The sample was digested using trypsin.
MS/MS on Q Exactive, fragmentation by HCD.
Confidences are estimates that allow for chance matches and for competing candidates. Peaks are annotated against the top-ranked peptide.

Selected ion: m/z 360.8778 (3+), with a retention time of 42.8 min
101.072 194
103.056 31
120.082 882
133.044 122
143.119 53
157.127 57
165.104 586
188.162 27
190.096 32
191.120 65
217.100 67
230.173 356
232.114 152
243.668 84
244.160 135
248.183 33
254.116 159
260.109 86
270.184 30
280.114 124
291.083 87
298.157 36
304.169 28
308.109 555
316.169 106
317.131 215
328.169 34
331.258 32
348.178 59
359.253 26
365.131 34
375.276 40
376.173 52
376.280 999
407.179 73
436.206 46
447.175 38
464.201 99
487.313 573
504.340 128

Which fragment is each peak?
376.280 (y1 +K(tmt)); 504.340 (y2 +Q); 308.109 (b2 +FC(cam)); 407.179 (b3 +V); 464.201 (b4 +G); 359.253 (y1-17); 487.313 (y2-17); 244.160 (y2-17^2); 280.114 (a2); 436.206 (a4); 232.114 (internal C(cam)V-28); 260.109 (internal C(cam)V); 270.184 (internal VGL); 317.131 (internal C(cam)VG); 101.072 (imm Q); 120.082 (imm F); 133.044 (imm C(cam)); 230.173 (whole tag)

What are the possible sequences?
FC(cam)VGLQK(tmt) (confidence 99%)

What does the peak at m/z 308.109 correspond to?
The signal at m/z 308.109 is annotated b2: the first 2 residues (FC), charge 1+.